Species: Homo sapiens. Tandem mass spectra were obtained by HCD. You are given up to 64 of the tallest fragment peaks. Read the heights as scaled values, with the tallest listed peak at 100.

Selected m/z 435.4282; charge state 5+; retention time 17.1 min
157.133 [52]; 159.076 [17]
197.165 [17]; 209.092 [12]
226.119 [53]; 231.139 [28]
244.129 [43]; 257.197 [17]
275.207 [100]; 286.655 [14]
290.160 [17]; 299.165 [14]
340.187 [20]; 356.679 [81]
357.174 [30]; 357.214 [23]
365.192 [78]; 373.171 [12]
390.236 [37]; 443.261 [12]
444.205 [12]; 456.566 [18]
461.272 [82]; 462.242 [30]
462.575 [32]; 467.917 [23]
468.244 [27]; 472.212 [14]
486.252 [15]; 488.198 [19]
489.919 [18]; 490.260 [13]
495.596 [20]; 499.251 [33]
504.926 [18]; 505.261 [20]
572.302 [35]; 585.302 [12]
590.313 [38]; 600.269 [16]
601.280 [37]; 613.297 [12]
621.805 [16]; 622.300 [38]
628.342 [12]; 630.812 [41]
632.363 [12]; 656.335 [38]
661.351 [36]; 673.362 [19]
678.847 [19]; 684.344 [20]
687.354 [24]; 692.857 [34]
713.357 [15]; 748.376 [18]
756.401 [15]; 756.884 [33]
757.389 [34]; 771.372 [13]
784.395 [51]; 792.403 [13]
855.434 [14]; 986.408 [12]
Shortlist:
1. KLDKEN[Deamidated]ALDRAEQAEADKK - toss-up
2. KLDKEN[Deamidated]AIDRAEQAEADKK - toss-up
Observed mass: 2172.105 Da
Fragment ions (best match): y4++ at 231.139 | int(DK) at 244.129 | y2-H2O at 257.197 | y2 at 275.207 | y5-H2O++ at 286.655 | b5-NH3++ at 299.165 | b3-NH3 at 340.187 | b6-NH3++ at 356.679 | b3 at 357.214 | b6++ at 365.192 | int(DKE) at 373.171 | y3 at 390.236 | y4-H2O at 443.261 | int(KEN[Deamidated]A) at 444.205 | y4 at 461.272 | b12+++ at 462.242 | b12+++ isotope at 462.575 | int(DRAE) at 472.212 | int(LDKE) at 486.252 | int(DKEN[Deamidated]) at 488.198 | b13+++ at 504.926 | b13+++ isotope at 505.261 | y5-H2O at 572.302 | y5 at 590.313 | y11-H2O++ at 621.805 | y11-NH3++ at 622.300 | y11++ at 630.812 | y6 at 661.351 | y12-NH3++ at 678.847 | b12-NH3++ at 684.344 | y12++ at 687.354 | b12++ at 692.857 | b13-NH3++ at 748.376 | b13++ at 756.884 | b13++ isotope at 757.389 | b14++ at 792.403